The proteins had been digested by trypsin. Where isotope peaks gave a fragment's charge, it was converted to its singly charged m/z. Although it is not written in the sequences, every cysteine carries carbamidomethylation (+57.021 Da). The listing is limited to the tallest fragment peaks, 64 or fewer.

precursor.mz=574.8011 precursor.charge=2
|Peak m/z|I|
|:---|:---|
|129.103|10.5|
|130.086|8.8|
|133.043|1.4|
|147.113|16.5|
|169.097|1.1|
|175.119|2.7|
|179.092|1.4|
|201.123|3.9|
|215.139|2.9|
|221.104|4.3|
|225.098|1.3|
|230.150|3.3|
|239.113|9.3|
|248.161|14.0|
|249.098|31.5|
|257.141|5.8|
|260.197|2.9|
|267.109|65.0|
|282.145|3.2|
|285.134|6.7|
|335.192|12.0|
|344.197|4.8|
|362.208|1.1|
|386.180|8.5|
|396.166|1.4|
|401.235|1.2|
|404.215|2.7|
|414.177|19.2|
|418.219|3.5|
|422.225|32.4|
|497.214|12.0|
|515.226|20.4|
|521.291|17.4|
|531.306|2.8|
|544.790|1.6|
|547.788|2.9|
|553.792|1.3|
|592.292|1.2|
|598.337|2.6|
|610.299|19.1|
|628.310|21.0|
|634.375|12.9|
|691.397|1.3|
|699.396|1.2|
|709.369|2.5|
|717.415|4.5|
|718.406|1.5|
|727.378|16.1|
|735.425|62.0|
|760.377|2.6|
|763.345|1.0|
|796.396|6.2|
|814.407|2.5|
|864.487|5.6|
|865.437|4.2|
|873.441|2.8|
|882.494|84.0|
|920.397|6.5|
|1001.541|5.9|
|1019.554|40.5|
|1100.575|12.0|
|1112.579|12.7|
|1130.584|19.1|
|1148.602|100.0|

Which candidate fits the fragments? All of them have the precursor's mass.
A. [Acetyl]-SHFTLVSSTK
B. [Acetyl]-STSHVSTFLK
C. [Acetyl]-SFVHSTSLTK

Candidate A. Per candidate, the matched b and y ions number 15 for A, 3 for B and 3 for C.

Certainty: 0.99
Explained peaks: 129.103 is y1-H2O | 130.086 is y1-NH3 | 147.113 is y1 | 215.139 is internal-TL | 230.150 is y2-H2O | 239.113 is a2 | 248.161 is y2 | 249.098 is b2-H2O | 257.141 is internal-HF-CO | 267.109 is b2 | 285.134 is internal-HF | 335.192 is y3 | 344.197 is internal-FTL-H2O | 362.208 is internal-FTL | 386.180 is a3 | 396.166 is b3-H2O | 404.215 is y4-H2O | 414.177 is b3 | 422.225 is y4 | 497.214 is b4-H2O | 515.226 is b4 | 521.291 is y5 | 610.299 is b5-H2O | 628.310 is b5 | 634.375 is y6 | 709.369 is b6-H2O | 717.415 is y7-H2O | 718.406 is y7-NH3 | 727.378 is b6 | 735.425 is y7 | 796.396 is b7-H2O | 814.407 is b7 | 864.487 is y8-H2O | 882.494 is y8 | 1001.541 is y9-H2O | 1019.554 is y9 | 1148.602 is precursor